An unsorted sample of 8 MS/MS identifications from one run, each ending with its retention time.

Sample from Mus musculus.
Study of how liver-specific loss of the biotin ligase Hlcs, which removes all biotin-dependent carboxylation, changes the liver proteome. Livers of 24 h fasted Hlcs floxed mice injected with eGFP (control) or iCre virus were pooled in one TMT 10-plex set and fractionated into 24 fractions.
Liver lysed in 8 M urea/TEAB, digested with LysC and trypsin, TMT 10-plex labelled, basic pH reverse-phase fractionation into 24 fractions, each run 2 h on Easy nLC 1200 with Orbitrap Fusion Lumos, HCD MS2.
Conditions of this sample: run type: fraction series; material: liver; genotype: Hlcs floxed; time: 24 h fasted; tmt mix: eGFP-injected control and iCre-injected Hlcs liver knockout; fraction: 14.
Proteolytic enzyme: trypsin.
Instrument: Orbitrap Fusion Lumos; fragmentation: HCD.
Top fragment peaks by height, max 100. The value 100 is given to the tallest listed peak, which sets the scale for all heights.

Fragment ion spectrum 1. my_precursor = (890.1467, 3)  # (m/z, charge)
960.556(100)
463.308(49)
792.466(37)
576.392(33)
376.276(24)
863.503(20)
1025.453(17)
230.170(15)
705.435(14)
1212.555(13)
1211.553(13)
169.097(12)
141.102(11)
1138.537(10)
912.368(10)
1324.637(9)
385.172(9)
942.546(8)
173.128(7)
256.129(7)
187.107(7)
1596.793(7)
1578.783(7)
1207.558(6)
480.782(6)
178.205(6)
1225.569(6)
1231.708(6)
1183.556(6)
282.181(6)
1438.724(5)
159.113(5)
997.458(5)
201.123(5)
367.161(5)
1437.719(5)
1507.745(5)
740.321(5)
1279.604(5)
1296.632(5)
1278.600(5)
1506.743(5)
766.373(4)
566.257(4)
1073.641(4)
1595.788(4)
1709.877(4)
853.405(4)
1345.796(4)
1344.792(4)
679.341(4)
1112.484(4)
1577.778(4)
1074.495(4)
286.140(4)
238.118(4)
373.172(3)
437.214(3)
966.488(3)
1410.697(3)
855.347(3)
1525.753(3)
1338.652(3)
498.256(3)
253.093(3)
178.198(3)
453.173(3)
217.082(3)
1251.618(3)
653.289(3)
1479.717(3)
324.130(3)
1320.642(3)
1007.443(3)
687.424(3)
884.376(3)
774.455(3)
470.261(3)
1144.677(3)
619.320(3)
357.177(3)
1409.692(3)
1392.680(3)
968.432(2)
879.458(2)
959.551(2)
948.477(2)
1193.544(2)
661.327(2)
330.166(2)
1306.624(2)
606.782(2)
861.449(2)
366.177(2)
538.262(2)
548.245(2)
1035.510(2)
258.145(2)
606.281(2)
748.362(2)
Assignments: 376.276 is y1, 463.308 is y2, 576.392 is y3, 705.435 is y4, 792.466 is y5, 863.503 is y6, 960.556 is y7, 480.782 is y7(2+), 1073.641 is y8, 1144.677 is y9, 1231.708 is y10, 1344.792 is y11, 187.107 is b2, 1074.495 is b11, 1211.553 is b12, 606.281 is b12(2+), 1324.637 is b13, 1437.719 is b14, 1595.788 is b16, 687.424 is y4-18, 774.455 is y5-18, 942.546 is y7-18, 169.097 is b2-18, 282.181 is b3-18, 1193.544 is b12-18, 1306.624 is b13-18, 1506.743 is b15-18, 1577.778 is b16-18, 159.113 is a2, 1183.556 is a12, 173.128 is internal SL-28, 201.123 is internal SL, 217.082 is internal SE, 238.118 is internal PAS-18, 253.093 is internal DH, 256.129 is internal PAS, 258.145 is internal SLG, 286.140 is internal LGD, 324.130 is internal ADH, 330.166 is internal SLE, 366.177 is internal DHI, 373.172 is internal SLGD, 385.172 is internal PASE, 437.214 is internal ADHI, 453.173 is internal EADH, 498.256 is internal PASEL, 230.170 is tag ion, 606.782 is b12(2+) 13C, 1212.555 is b12 13C, 1345.796 is y11 13C, 1438.724 is b14 13C, 1507.745 is b15-18 13C, 1578.783 is b16-18 13C, 1596.793 is b16 13C
Ranked matches:
1) VSLGDSSLEADHIISAIPASELSK[TMT6plex], probability 99%
Recorded at 66.7 min

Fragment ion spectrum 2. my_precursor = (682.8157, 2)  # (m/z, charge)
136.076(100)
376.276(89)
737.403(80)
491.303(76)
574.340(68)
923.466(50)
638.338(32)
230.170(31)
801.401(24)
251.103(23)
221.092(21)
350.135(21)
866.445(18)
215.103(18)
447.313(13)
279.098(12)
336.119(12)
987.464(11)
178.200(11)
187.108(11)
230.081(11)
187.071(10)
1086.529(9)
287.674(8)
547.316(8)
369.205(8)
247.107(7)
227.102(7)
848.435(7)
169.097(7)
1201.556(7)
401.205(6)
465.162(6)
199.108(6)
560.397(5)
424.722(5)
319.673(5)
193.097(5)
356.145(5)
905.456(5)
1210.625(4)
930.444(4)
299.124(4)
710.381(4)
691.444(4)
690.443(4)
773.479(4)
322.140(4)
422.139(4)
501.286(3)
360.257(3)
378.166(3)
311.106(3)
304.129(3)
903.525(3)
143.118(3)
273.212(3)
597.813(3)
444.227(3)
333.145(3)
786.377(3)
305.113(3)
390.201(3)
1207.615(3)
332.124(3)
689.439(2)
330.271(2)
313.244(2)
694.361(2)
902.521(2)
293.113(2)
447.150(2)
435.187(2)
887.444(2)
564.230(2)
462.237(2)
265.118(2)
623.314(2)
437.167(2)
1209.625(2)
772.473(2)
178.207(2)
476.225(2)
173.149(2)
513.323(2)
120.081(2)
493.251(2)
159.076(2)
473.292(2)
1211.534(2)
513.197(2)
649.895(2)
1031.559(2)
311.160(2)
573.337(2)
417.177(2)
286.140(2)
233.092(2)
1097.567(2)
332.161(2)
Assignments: 376.276 is y1, 491.303 is y2, 638.338 is y3, 801.401 is y4, 401.205 is y4(2+), 930.444 is y5, 987.464 is y6, 215.103 is b2, 378.166 is b3, 435.187 is b4, 564.230 is b5, 473.292 is y2-18, 574.340 is y3-64, 737.403 is y4-64, 369.205 is y4-64(2+), 866.445 is y5-64, 923.466 is y6-64, 1086.529 is y7-64, 1201.556 is y8-64, 417.177 is b4-18, 187.108 is a2, 332.124 is internal YGE-18, 336.119 is internal DYG, 350.135 is internal YGE, 465.162 is internal DYGE, 513.197 is internal YGEY, 136.076 is Y immonium, 230.170 is tag ion
Ranked matches:
1) VDYGEYM[Oxidation]DK[TMT6plex], probability 99%
Recorded at 36.1 min

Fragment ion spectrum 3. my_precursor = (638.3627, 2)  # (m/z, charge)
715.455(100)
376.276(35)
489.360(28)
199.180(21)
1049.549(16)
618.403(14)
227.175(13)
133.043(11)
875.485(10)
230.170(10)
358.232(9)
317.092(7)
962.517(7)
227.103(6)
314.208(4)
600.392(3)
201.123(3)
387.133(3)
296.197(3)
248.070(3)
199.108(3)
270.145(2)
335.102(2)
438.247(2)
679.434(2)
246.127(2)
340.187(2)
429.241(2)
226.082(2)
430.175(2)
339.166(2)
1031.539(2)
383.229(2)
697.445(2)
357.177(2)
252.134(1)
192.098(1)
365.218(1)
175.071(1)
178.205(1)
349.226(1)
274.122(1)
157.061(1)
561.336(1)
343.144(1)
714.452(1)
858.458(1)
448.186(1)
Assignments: 376.276 is y1, 489.360 is y2, 618.403 is y3, 715.455 is y4, 358.232 is y4(2+), 875.485 is y5, 438.247 is y5(2+), 962.517 is y6, 1049.549 is y7, 227.175 is b2, 314.208 is b3, 600.392 is y3-18, 697.445 is y4-18, 349.226 is y4-18(2+), 858.458 is y5-17, 429.241 is y5-18(2+), 1031.539 is y7-18, 296.197 is b3-18, 383.229 is b4-18, 199.180 is a2, 157.061 is internal SS-18, 175.071 is internal SS, 199.108 is internal PE-28, 201.123 is internal LS, 227.103 is internal PE, 248.070 is internal SC[Carbamidomethyl], 317.092 is internal SSC[Carbamidomethyl]-18, 335.102 is internal SSC[Carbamidomethyl], 340.187 is internal PEI, 387.133 is internal C[Carbamidomethyl]PE, 448.186 is internal LSSC[Carbamidomethyl], 133.043 is C(cam) immonium, 230.170 is tag ion
Ranked matches:
1) ILSSC[Carbamidomethyl]PEIK[TMT6plex], probability 99%
Recorded at 38.8 min

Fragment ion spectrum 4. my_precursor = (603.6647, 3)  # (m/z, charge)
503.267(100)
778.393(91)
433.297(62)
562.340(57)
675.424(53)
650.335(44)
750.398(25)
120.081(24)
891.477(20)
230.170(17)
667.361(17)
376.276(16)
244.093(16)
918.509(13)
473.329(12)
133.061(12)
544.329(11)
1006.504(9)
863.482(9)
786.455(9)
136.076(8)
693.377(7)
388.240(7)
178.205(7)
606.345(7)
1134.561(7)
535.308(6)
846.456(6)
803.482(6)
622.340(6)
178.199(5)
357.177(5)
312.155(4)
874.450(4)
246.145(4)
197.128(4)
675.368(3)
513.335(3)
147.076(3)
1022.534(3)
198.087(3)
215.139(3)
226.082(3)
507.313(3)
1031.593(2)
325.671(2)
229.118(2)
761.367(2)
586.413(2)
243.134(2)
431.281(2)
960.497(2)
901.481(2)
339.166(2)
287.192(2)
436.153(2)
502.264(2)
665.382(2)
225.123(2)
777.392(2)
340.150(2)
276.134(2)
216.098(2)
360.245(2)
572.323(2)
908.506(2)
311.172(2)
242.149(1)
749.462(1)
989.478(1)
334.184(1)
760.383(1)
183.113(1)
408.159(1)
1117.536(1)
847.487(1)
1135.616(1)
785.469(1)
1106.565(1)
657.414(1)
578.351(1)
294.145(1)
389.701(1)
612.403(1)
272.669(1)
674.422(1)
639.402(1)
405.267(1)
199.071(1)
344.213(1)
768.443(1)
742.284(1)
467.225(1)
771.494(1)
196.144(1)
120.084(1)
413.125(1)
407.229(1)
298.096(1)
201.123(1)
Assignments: 376.276 is y1, 433.297 is y2, 562.340 is y3, 675.424 is y4, 803.482 is y5, 918.509 is y6, 1031.593 is y7, 287.192 is b1, 388.240 is b2, 503.267 is b3, 650.335 is b4, 778.393 is b5, 891.477 is b6, 1006.504 is b7, 1134.561 is b8, 544.329 is y3-18, 272.669 is y3-18(2+), 657.414 is y4-18, 785.469 is y5-18, 786.455 is y5-17, 901.481 is y6-17, 760.383 is b5-18, 761.367 is b5-17, 874.450 is b6-17, 989.478 is b7-17, 1117.536 is b8-17, 360.245 is a2, 622.340 is a4, 750.398 is a5, 863.482 is a6, 1106.565 is a8, 201.123 is internal LN[Deamidated]-28, 215.139 is internal LE-28, 216.098 is internal N[Deamidated]Q-28, 225.123 is internal LE-18, 229.118 is internal LN[Deamidated], 242.149 is internal QL, 243.134 is internal LE, 244.093 is internal N[Deamidated]Q, 276.134 is internal FQ, 357.177 is internal QLN[Deamidated], 120.081 is F immonium, 230.170 is tag ion
Ranked matches:
1) [TMT6plex]-GTDFQLN[Deamidated]QLEGK[TMT6plex], probability 99%
Recorded at 58.2 min

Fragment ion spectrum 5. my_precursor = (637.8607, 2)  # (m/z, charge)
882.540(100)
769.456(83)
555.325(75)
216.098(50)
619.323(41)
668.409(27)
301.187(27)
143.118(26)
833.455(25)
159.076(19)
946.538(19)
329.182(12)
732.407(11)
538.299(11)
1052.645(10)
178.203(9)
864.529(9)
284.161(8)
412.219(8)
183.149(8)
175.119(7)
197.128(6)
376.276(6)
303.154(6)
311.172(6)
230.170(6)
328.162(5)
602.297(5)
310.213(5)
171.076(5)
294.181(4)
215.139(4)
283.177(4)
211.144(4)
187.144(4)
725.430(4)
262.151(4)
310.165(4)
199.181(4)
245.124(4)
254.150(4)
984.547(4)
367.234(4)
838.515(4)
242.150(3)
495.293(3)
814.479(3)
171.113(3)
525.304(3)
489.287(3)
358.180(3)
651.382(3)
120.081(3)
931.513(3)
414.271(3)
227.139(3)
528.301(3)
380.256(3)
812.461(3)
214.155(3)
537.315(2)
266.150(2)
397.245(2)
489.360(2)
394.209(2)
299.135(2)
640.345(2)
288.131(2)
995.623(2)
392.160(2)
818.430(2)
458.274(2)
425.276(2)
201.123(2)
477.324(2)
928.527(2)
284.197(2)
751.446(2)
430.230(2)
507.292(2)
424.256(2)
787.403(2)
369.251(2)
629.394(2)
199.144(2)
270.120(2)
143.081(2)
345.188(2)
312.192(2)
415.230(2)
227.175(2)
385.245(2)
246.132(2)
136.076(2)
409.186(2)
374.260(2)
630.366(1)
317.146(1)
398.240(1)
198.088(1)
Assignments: 175.119 is y1, 262.151 is y2, 409.186 is y3, 619.323 is y5, 732.407 is y6, 833.455 is y7, 946.538 is y8, 159.076 is b2, 216.098 is b3, 329.182 is b4, 245.124 is y2-17, 345.188 is y3-64, 392.160 is y3-17, 458.274 is y4-64, 555.325 is y5-64, 602.297 is y5-17, 668.409 is y6-64, 769.456 is y7-64, 882.540 is y8-64, 928.527 is y8-18, 995.623 is y9-64, 1052.645 is y10-64, 198.088 is b3-18, 311.172 is b4-18, 424.256 is b5-18, 525.304 is b6-18, 301.187 is a4, 242.150 is internal AGI, 284.197 is internal GIL, 294.181 is internal TLP-18, 312.192 is internal TLP, 358.180 is internal PIM[Oxidation], 385.245 is internal GILT, 425.276 is internal LTLP
Ranked matches:
1) SAGILTLPIM[Oxidation]SR, probability 99%
Recorded at 59.2 min

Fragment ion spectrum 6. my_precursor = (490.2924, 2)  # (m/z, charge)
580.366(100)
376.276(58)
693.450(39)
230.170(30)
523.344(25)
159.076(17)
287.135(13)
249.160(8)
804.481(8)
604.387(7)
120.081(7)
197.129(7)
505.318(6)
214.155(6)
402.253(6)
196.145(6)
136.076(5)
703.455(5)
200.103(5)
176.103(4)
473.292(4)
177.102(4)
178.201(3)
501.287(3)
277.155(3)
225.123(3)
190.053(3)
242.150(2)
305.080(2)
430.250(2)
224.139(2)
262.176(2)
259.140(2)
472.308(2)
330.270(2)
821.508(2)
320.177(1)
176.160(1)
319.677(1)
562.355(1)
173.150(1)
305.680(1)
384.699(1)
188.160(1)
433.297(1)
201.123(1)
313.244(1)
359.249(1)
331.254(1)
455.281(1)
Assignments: 376.276 is y1, 523.344 is y2, 580.366 is y3, 693.450 is y4, 821.508 is y5, 159.076 is b2, 287.135 is b3, 359.249 is y1-17, 562.355 is y3-18, 804.481 is y5-17, 259.140 is a3, 200.103 is internal AQ, 214.155 is internal QL-28, 242.150 is internal QL, 120.081 is F immonium, 230.170 is tag ion
Ranked matches:
1) SAQLGFK[TMT6plex], probability 98%
Recorded at 38.0 min

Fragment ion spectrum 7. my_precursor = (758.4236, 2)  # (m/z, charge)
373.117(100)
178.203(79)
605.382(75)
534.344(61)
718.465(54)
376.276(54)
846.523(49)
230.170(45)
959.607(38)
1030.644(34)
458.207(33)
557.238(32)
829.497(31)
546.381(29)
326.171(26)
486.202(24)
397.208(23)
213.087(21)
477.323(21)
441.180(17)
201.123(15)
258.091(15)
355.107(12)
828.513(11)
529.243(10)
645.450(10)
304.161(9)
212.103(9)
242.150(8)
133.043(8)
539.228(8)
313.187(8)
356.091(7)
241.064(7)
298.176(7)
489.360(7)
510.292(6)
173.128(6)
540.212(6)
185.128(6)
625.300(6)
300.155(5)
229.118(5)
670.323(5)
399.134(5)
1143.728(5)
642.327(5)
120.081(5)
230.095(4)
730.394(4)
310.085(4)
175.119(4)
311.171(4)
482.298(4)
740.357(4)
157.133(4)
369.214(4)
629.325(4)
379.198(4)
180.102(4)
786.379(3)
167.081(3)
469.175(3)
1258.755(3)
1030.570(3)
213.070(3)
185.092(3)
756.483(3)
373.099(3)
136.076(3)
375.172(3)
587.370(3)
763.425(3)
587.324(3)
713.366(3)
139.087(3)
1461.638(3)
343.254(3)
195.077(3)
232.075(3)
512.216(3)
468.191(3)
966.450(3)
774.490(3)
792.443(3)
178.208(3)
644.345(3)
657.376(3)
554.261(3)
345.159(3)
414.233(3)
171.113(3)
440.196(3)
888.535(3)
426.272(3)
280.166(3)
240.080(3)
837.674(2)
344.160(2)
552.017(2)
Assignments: 376.276 is y1, 477.323 is y2, 534.344 is y3, 605.382 is y4, 718.465 is y5, 846.523 is y6, 959.607 is y7, 1030.644 is y8, 1143.728 is y9, 1258.755 is y10, 258.091 is b2, 373.117 is b3, 486.202 is b4, 557.238 is b5, 670.323 is b6, 587.370 is y4-18, 828.513 is y6-18, 829.497 is y6-17, 240.080 is b2-18, 355.107 is b3-18, 468.191 is b4-18, 539.228 is b5-18, 133.043 is a1, 230.095 is a2, 458.207 is a4, 529.243 is a5, 642.327 is a6, 157.133 is internal IA-28, 185.092 is internal PD-28, 185.128 is internal IA, 201.123 is internal DI-28, 213.087 is internal PD, 229.118 is internal DI, 242.150 is internal IQ, 300.155 is internal DIA, 313.187 is internal AIQ, 326.171 is internal PDI, 397.208 is internal PDIA, 426.272 is internal IAIQ, 510.292 is internal PDIAI, 230.170 is tag ion
Ranked matches:
1) C[Carbamidomethyl]PDIAIQLAGTK[TMT6plex], probability 99%
Recorded at 57.0 min

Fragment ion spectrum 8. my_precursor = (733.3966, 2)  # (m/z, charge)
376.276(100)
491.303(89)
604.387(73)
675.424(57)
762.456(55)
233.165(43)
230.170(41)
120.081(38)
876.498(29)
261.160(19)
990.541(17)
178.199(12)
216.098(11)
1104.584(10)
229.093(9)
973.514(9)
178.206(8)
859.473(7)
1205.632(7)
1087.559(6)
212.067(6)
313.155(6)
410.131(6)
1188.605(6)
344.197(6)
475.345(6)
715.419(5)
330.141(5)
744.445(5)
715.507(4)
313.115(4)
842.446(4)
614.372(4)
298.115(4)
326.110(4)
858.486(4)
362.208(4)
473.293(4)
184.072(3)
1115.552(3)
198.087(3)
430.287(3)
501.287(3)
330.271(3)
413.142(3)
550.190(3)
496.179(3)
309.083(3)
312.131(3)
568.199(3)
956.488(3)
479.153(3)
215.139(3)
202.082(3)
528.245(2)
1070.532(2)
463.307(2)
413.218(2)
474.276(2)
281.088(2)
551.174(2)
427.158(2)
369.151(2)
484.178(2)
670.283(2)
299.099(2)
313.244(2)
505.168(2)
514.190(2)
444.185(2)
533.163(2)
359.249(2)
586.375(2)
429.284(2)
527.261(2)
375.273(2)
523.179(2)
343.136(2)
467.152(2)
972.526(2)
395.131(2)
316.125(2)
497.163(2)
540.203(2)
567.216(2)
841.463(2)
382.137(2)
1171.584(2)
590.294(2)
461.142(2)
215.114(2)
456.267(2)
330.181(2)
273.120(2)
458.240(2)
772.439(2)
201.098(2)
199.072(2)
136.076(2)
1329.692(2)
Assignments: 376.276 is y1, 491.303 is y2, 604.387 is y3, 675.424 is y4, 762.456 is y5, 876.498 is y6, 990.541 is y7, 1104.584 is y8, 1205.632 is y9, 261.160 is b2, 362.208 is b3, 590.294 is b5, 359.249 is y1-17, 473.293 is y2-18, 474.276 is y2-17, 586.375 is y3-18, 744.445 is y5-18, 858.486 is y6-18, 859.473 is y6-17, 972.526 is y7-18, 973.514 is y7-17, 1087.559 is y8-17, 1188.605 is y9-17, 344.197 is b3-18, 458.240 is b4-18, 233.165 is a2, 184.072 is internal NS-18, 198.087 is internal TN-18, 201.098 is internal NN-28, 202.082 is internal NS, 215.139 is internal LT, 216.098 is internal TN, 229.093 is internal NN, 273.120 is internal NSA, 298.115 is internal NNS-18, 312.131 is internal TNN-18, 316.125 is internal NNS, 330.141 is internal TNN, 343.136 is internal NNN, 444.185 is internal TNNN, 120.081 is F immonium, 230.170 is tag ion
Ranked matches:
1) FLTNNNSAIDK[TMT6plex], probability 99%
Recorded at 40.8 min